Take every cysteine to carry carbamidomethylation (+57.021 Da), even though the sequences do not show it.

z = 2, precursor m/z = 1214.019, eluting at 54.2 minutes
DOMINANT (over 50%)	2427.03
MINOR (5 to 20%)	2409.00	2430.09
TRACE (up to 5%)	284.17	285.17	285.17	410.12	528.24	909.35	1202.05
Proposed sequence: GWDSNWYGGNDYGDKLAEDHK - uncertain, 60%
Measured neutral mass: 2426.023 Da
Peak labels: 284.17 is y2, 528.24 is y4, 909.35 is b7, 2427.03 is parent

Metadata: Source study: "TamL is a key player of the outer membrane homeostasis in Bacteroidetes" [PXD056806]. Source organism: Flavobacterium johnsoniae. Digestion: trypsin. The measurements were made on timsTOF Pro.